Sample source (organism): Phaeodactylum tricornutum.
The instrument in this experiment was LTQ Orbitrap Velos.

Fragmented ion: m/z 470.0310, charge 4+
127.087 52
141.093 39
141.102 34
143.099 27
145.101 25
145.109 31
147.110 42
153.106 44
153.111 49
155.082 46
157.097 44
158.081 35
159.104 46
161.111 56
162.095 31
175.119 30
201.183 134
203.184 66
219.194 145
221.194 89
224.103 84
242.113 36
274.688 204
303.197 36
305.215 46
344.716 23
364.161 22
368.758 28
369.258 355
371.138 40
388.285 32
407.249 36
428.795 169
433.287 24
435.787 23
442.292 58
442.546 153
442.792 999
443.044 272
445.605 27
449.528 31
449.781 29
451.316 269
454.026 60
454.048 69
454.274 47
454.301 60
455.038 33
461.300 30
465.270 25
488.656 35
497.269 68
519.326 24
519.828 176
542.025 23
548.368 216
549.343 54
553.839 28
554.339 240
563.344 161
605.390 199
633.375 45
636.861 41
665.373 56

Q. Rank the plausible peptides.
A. [iTRAQ8plex]-K[iTRAQ8plex]FPGSM[Oxidation]GPK[iTRAQ8plex]
Assignment confidence: 98%

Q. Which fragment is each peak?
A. 451.316: y1; 548.368: y2; 274.688: y2++; 605.390: y3; 303.197: y3++; 497.269: y7++; 369.258: b1++; 442.792: b2++; 519.828: b4++; 563.344: b5++; 636.861: b6++; 665.373: b7++; 465.270: y7-CH4SO++; 554.339: b5-H2O++; 454.026: parent-CH4SO++++; 127.087: int PG-CO; 155.082: int PG; 224.103: int PGS-H2O; 242.113: int PGS; 305.215: intact tag; 454.274: parent-CH4SO++++ 13C

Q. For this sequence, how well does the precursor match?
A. The mass error is -3.2 ppm, as the calculated m/z is 470.0325.

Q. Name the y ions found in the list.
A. y1, y2, y3 and y7.